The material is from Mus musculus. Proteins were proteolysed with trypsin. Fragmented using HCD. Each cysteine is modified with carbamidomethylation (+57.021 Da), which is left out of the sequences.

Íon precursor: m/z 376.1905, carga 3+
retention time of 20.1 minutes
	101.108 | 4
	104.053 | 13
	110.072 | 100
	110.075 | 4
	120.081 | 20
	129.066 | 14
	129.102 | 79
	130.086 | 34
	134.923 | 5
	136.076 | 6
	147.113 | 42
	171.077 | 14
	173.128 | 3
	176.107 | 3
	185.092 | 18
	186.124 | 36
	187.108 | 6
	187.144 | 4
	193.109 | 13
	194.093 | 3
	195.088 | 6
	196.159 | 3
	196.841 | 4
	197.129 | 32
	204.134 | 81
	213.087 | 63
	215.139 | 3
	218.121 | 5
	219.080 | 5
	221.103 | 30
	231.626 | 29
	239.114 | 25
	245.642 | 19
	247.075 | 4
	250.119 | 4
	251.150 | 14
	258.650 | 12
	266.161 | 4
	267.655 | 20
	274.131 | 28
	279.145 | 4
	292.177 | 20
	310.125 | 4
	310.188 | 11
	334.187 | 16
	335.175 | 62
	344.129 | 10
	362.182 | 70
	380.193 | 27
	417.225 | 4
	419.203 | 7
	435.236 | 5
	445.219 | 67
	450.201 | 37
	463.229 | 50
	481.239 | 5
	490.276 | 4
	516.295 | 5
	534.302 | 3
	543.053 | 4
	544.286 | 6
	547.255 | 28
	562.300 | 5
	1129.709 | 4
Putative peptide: EIHTVPDMGK
Confidence: high, 99%
Elemental formula: C48H79N13O16S
Theoretical neutral mass: 1125.5488 Da
Explained intensity: 72%
Bond coverage: 7 of 9
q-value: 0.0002
Protein's organism: Mus musculus
Precursor neutral mass: 1125.550 Da
Peaks accounted for:
101.108	imm(K)
104.053	imm(M)
110.072	imm(H)
129.102	y1-18
130.086	y1-17
147.113	y1
185.092	internal PD-28
186.124	y2-18
187.108	y2-17
197.129	internal VP
204.134	y2
213.087	internal PD
215.139	a2
219.080	internal DM-28
221.103	internal HT-18
239.114	internal HT
247.075	internal DM
251.150	internal IH
274.131	y5(2+)
335.175	y3
344.129	internal PDM
362.182	b3-18
380.193	b3
435.236	internal HTVP
450.201	y4
463.229	b4-18
481.239	b4
547.255	y5
562.300	b5-18